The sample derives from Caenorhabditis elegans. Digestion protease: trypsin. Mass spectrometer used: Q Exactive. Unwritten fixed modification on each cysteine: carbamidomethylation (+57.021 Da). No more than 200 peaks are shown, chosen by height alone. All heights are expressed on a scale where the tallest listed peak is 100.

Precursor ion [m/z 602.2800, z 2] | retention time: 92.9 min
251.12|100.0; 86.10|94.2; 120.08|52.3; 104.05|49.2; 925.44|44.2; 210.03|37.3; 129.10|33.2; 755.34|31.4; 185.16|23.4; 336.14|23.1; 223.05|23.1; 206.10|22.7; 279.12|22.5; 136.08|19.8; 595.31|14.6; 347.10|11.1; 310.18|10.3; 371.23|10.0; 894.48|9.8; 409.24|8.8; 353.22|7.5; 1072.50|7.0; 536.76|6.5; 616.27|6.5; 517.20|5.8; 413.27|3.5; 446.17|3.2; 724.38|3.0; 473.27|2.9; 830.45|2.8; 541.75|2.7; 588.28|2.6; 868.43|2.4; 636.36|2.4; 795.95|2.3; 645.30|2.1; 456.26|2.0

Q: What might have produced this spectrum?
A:
* MFGICGEVYK: 0.99

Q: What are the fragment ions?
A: imm. L/I = 86.10 | imm. M = 104.05 | imm. F = 120.08 | y1-H2O = 129.10 | imm. Y = 136.08 | a2 = 251.12 | b2 = 279.12 | y2 = 310.18 | b3 = 336.14 | internal-CGE = 347.10 | y3 = 409.24 | internal-CGEV = 446.17 | y9++ = 536.76 | y5 = 595.31 | y6 = 755.34 | y8 = 925.44 | y9 = 1072.50

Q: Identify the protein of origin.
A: Nematode polyprotein allergen related, post-translationnally cleaved, the diverse 14.5 kDa cleavage products bind lipids and retinol (164.6 kD) (Npa-1) (npa-1, G5EF32), residues 1003 to 1012 (not unique: other genes encoding it, 1).

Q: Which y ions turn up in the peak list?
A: y2, y3, y5, y6, y8 and y9.